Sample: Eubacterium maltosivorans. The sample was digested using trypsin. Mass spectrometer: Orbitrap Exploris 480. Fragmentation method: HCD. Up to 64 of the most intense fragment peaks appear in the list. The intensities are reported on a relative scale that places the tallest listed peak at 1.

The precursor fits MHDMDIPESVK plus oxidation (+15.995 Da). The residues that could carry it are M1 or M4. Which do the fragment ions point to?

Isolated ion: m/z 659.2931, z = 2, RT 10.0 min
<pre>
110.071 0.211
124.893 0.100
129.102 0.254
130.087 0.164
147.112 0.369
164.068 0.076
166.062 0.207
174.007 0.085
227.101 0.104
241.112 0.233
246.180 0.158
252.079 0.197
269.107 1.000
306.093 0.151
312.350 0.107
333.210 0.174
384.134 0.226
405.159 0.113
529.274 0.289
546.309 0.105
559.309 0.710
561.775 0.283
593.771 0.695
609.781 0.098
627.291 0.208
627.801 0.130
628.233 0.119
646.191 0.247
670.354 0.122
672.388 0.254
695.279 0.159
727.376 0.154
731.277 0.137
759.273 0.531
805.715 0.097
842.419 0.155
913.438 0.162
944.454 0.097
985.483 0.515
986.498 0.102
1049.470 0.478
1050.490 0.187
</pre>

For b(2) at 269.107, y(10)++ at 593.771 and y(9) at 1049.470, M4 gives a match and placement on M1 gives none. MHDM[Oxidation]DIPESVK, with M4 as the site.

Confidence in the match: 99%
Fragment assignments: 110.071: imm. H, 129.102: y(1)-H2O, 130.087: y(1)-NH3, 147.112: y(1), 227.101: int. PE, 241.112: a(2), 246.180: y(2), 269.107: b(2), 333.210: y(3), 384.134: b(3), 559.309: y(5), 561.775: y(10)-CH4SO++, 593.771: y(10)++, 627.291: prec-CH4SO++, 646.191: b(5), 672.388: y(6), 695.279: b(6)-CH4SO, 731.277: a(6), 759.273: b(6), 985.483: y(9)-CH4SO, 1049.470: y(9)